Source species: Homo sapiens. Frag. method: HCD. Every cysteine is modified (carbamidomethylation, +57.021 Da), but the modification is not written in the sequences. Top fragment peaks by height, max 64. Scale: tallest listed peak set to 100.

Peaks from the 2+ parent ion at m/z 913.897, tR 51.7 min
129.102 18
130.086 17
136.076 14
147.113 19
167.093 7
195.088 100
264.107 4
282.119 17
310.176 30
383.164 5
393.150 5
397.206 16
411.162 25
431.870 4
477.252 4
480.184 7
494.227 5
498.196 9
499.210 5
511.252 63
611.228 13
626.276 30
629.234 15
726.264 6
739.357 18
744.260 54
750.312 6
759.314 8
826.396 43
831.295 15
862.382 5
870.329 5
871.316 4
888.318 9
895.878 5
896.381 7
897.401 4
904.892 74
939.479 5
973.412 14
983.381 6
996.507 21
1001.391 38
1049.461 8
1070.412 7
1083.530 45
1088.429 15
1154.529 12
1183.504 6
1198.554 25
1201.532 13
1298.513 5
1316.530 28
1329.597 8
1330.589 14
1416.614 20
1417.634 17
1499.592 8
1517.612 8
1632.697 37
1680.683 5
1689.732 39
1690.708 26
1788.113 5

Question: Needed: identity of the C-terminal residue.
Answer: Lysine, symbol K.

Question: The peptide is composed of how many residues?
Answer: 17 residues.

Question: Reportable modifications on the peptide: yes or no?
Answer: No, none to report.

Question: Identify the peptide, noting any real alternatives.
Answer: HGSESMDSGISLDNSYK - 99%

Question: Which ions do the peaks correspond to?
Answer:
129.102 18 y1-H2O
130.086 17 y1-NH3
136.076 14 imm. Y
147.113 19 y1
167.093 7 a2
195.088 100 b2
264.107 4 b3-H2O
282.119 17 b3
310.176 30 y2
383.164 5 a4
393.150 5 b4-H2O
397.206 16 y3
411.162 25 b4
431.870 4 ?
477.252 4 ?
480.184 7 b5-H2O
494.227 5 y4-NH3
498.196 9 b5
499.210 5 ?
511.252 63 y4
611.228 13 b6-H2O
626.276 30 y5
629.234 15 b6
726.264 6 b7-H2O
739.357 18 y6
744.260 54 b7
750.312 6 b15-H2O++
759.314 8 b15++
826.396 43 y7
831.295 15 b8
862.382 5 ?
870.329 5 ?
871.316 4 ?
888.318 9 b9
895.878 5 ?
896.381 7 ?
897.401 4 ?
904.892 74 parent-H2O++
939.479 5 y8
973.412 14 ?
983.381 6 b10-H2O
996.507 21 y9
1001.391 38 b10
1049.461 8 ?
1070.412 7 b11-H2O
1083.530 45 y10
1088.429 15 b11
1154.529 12 ?
1183.504 6 b12-H2O
1198.554 25 y11
1201.532 13 b12
1298.513 5 b13-H2O
1316.530 28 b13
1329.597 8 y12
1330.589 14 ?
1416.614 20 y13
1417.634 17 ?
1499.592 8 b15-H2O
1517.612 8 b15
1632.697 37 y15
1680.683 5 b16
1689.732 39 y16
1690.708 26 ?
1788.113 5 ?